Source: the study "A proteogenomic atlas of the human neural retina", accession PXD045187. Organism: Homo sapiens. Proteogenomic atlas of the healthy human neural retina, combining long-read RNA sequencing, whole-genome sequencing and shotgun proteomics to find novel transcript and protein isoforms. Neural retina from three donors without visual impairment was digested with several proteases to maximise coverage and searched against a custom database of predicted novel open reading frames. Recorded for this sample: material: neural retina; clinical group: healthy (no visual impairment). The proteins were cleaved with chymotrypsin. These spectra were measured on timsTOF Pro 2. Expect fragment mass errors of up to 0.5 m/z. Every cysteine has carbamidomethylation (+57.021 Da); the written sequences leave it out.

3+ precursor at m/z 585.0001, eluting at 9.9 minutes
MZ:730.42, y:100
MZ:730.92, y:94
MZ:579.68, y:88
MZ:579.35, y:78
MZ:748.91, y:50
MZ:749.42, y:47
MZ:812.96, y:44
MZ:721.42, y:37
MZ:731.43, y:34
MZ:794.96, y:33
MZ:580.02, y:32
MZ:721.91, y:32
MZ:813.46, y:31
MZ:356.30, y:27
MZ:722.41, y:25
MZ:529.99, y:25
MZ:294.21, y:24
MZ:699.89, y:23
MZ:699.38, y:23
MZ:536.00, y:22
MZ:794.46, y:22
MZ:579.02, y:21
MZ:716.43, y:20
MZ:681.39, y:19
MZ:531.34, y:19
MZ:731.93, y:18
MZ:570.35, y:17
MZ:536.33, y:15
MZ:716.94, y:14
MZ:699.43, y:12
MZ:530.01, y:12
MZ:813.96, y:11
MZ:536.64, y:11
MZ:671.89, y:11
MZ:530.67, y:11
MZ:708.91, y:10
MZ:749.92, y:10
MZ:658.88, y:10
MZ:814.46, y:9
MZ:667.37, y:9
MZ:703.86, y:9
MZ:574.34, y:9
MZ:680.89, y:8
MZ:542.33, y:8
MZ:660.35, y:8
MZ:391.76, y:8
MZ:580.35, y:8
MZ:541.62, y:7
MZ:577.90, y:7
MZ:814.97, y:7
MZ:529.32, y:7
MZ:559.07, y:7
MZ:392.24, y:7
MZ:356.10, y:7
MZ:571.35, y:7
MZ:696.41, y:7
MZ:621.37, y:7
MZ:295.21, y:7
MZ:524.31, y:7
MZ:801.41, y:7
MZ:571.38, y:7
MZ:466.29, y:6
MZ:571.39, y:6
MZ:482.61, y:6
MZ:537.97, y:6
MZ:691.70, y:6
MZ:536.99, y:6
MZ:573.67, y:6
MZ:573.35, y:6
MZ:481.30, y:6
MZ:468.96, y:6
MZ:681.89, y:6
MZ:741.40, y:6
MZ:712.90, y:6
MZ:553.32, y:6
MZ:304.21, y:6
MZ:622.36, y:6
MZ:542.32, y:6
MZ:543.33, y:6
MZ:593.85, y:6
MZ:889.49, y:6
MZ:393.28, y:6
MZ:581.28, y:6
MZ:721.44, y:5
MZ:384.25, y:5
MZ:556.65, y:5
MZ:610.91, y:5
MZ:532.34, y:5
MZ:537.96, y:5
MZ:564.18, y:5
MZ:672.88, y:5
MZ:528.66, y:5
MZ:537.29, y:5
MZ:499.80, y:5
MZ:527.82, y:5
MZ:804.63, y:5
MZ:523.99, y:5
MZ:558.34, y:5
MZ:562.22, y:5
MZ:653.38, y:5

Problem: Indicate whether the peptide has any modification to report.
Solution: No reportable modification.

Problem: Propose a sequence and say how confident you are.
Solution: KKVSQQTEKTTTVKF
Certainty: confident

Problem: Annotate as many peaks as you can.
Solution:
730.42	b13++
579.35	precursor-H2O+++
748.91	y13++
812.96	y14++
580.02	b10++
356.30	b3
294.21	y2
699.38	b6 or y12++
794.46	b14++
680.89	b12++
696.41	y6

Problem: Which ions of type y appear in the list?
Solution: y2, y6, y13 and y14.

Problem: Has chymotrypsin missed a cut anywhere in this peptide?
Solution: No missed cleavages.